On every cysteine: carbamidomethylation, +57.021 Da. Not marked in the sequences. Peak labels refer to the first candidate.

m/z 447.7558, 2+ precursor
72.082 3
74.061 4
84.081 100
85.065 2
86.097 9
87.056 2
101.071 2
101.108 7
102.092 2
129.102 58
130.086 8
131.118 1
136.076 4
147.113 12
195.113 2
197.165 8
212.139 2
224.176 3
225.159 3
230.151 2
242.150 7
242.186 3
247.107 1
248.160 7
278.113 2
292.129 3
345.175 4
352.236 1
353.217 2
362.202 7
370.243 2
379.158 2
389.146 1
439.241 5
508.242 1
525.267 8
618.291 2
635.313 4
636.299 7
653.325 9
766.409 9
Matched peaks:
| m/z | ion |
|---|---|
| 74.061 | T immonium |
| 84.081 | K-NH3 immonium |
| 86.097 | L/I immonium |
| 87.056 | N immonium |
| 101.071 | Q immonium |
| 101.108 | a1+ |
| 129.102 | y1-H2O+ |
| 130.086 | y1-NH3+ |
| 136.076 | Y immonium |
| 147.113 | y1+ |
| 224.176 | b2-H2O+ |
| 225.159 | b2-NH3+ |
| 230.151 | y2-H2O+ |
| 242.186 | b2+ |
| 248.160 | y2+ |
| 345.175 | y3-NH3+ |
| 352.236 | b3-H2O+ |
| 353.217 | b3-NH3+ |
| 362.202 | y3+ |
| 370.243 | b3+ |
| 379.158 | YNT internal |
| 439.241 | precursor-NH3++ |
| 508.242 | y4-NH3+ |
| 525.267 | y4+ |
| 635.313 | y5-H2O+ |
| 636.299 | y5-NH3+ |
| 653.325 | y5+ |
| 766.409 | y6+ |
Best hit: KLQYNTK
Conf.: confident
Modified residues: none | Theoretical neutral mass: 893.4971 Da | Precursor mass error: -0.0 ppm | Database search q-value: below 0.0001 | Neutral mass: 893.497 Da | Residues whose order the peaks leave open: none

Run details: Species of origin: Glycine max. Recorded for this sample: material: leaf; setting: growth chamber, vermiculite; time: 28 days after planting. Proteins were digested with trypsin. The mass spectrometer used for acquisition was Q Exactive HF.